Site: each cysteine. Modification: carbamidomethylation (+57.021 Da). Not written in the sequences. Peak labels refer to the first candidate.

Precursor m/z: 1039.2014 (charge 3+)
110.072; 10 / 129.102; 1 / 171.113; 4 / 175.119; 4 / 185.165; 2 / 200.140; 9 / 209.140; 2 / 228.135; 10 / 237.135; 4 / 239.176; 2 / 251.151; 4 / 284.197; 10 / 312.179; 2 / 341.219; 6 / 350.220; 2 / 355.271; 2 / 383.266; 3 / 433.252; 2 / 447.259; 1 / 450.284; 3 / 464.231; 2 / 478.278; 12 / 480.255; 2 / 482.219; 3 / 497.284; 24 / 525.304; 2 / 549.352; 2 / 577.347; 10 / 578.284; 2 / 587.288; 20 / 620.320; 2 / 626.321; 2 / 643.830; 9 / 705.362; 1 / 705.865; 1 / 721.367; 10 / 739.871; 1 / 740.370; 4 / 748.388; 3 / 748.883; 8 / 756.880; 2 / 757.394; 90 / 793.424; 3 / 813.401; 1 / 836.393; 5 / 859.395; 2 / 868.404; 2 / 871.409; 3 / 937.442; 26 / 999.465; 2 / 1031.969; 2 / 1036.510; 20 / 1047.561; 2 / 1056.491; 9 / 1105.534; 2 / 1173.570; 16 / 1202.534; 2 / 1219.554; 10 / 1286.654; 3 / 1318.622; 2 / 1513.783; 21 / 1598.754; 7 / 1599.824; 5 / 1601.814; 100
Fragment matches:
y1 +R	175.119
y4 +GMT	464.231
y6 +GV	620.320
y7 +T	721.367
y8 +D	836.393
y9 +T	937.442
y10 +V	1036.510
y11 +H	1173.570
y11++	587.288
y12 +L	1286.654
y12++	643.830
y14 +NL	1513.783
y14++	757.394
y11-H2O++	578.284
y14-H2O++	748.388
y14-NH3++	748.883
int NL-CO	200.140
int HV-CO	209.140
int NL	228.135
int HV	237.135
int LH	251.151
int NLL	341.219
int LHV	350.220
int NLLH	478.278
immonium H	110.072
Suggested sequence: EELTVKIKCDKEKNLLHVTDTGVGMTR selected as M+1, leaning, 75%; or EELTVKIKCDKEKN[Deamidated]LLHVTDTGVGMTR, doubtful, 15%
Protein's organism: Homo sapiens
Neutral mass: 3114.582 Da (M+1 peak)

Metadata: Sampled organism(s): Homo sapiens. Sample conditions: material: bladder tissue; method: LC-MS/MS, Q Exactive HF. Fragmentation mode: HCD.